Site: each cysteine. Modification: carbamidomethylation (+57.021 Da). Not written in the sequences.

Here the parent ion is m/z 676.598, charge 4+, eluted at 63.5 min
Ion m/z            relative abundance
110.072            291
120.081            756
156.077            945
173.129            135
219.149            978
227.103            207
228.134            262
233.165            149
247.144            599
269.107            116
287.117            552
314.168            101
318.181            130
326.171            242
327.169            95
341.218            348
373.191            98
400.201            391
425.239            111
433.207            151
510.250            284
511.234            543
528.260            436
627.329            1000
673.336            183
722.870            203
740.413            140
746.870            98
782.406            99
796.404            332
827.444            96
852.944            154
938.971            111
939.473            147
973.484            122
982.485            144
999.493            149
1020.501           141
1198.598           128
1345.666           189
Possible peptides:
#1 FVADSKDKEPEVVFIGDSLVQLMH (99%)
Mods: none
Intensity explained: 94%
Cleavages seen: 16 of 23
Neutral mass: 2702.363 Da
Residues whose order the peaks leave open: F1-V2, S5-E9, E11-V12, G16-D17
Fragment ions:
  110.072 imm(H)
  120.081 imm(F)
  156.077 y1
  219.149 a2
  227.103 EP internal
  228.134 VQ internal
  247.144 b2
  269.107 y2-H2O
  287.117 y2
  314.168 y5^2+
  318.181 b3
  326.171 PEV internal
  341.218 LVQ internal
  373.191 b10^3+
  400.201 y3
  425.239 PEVV internal
  433.207 b4
  510.250 y4-H2O
  511.234 y4-NH3
  528.260 y4
  627.329 y5
  673.336 b12^2+
  722.870 b13^2+
  740.413 y6
  796.404 b14^2+
  827.444 y7
  852.944 b15^2+
  938.971 b17^2+
  939.473 b17^2+ M+1
  973.484 b18-H2O^2+
  982.485 b18^2+
  999.493 y9
  1020.501 b9
  1345.666 b12

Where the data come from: The biological material was derived from Homo sapiens. Method used for fragmentation: HCD.